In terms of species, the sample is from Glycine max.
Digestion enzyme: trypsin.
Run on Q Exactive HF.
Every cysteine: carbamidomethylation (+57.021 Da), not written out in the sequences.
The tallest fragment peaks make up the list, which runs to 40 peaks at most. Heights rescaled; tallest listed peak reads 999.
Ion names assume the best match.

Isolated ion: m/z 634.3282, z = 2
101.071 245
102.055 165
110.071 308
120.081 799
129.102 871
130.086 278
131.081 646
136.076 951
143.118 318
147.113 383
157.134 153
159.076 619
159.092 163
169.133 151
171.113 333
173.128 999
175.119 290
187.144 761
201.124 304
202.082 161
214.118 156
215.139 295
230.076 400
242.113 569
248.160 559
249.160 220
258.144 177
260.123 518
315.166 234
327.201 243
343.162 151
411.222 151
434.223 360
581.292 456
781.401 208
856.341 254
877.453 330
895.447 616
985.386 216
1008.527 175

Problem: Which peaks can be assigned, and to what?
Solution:
m/z 147.113: y1+ +K
m/z 248.160: y2+ +T
m/z 434.223: y4+ +GE
m/z 581.292: y5+ +F
m/z 781.401: y7+ +SI
m/z 895.447: y8+ +N
m/z 1008.527: y9+ +I
m/z 159.076: b2+ +SA
m/z 260.123: b3+ +T
m/z 129.102: y1-H2O+
m/z 130.086: y1-NH3+
m/z 242.113: b3-H2O+
m/z 131.081: a2+
m/z 173.128: SI-CO internal
m/z 187.144: TI-CO internal
m/z 201.124: SI internal
m/z 202.082: NS internal
m/z 215.139: TI internal
m/z 315.166: INS internal
m/z 102.055: imm(E)
m/z 120.081: imm(F)

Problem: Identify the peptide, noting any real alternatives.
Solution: SATINSIFGETK, very high